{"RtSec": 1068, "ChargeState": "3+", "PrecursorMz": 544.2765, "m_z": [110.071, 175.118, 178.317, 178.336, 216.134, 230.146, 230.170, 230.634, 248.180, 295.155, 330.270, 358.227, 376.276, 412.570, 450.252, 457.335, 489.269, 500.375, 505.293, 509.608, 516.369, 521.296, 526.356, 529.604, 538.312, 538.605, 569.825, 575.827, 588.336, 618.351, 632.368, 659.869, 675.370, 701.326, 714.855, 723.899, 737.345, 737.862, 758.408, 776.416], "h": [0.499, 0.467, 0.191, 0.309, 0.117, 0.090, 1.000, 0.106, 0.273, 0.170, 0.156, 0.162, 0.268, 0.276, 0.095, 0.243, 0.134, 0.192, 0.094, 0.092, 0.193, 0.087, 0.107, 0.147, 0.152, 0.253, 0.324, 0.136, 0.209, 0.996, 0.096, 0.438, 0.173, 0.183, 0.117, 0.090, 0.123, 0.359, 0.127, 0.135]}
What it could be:
  [TMT6plex]-QMVSTHEERER [0.99]
Molecular formula: C63[13C]4H112N21[15N]O23S
Precursor error: -1.2 ppm
Explained intensity: 39%
Protein's organism: Homo sapiens
Observed mass: 1629.808 Da
Peak assignments: {"175.118": "y1 +R", "230.634": "y3²⁺ +RE", "295.155": "y4²⁺ +E", "358.227": "b1 +[TMT6plex]-Q", "489.269": "b2 +M", "588.336": "b3 +V", "675.370": "b4 +S", "776.416": "b5 +T", "701.326": "y5-NH3", "758.408": "b5-H2O", "538.605": "prec-NH3³⁺", "110.071": "H immonium", "230.170": "intact tag"}

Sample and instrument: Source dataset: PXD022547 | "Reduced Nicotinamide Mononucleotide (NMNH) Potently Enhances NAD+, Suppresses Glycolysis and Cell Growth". The sample originates from Homo sapiens. Recorded for this sample: material: cultured cells. Cleaved with trypsin. Fragment spectra were generated by HCD and measured on Orbitrap Fusion Lumos.